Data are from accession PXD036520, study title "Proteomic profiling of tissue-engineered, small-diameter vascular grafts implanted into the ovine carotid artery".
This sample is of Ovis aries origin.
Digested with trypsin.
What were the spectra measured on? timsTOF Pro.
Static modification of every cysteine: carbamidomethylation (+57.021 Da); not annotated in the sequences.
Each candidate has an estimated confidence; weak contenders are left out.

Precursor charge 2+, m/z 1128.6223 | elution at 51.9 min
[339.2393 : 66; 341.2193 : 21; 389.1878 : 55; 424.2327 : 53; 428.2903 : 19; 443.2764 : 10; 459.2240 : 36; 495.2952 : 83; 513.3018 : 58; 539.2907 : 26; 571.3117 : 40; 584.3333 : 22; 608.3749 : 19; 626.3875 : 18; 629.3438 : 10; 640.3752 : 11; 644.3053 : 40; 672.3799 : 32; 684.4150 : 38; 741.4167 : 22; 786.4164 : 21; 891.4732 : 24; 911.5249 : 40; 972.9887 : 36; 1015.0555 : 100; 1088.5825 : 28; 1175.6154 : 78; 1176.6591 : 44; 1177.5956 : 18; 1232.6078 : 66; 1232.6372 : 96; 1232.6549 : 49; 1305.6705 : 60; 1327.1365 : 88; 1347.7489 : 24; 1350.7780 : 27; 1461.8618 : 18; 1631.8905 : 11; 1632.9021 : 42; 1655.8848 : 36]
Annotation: 1088.58 (y10); 1175.62 (y11 +S); 1232.65 (y12 +G); 1015.06 (y20²⁺); 341.22 (b3 +VQI); 513.30 (b5 +TA); 626.39 (b6 +I); 911.52 (b9 +GDI); 495.30 (b5-H2O); 608.37 (b6-H2O); 1350.78 (b14-H2O)
Candidates, best first:
* VQITAIGDILGSSIN(+0.98)GLDSLIR, toss-up
Observed mass: 2255.230 Da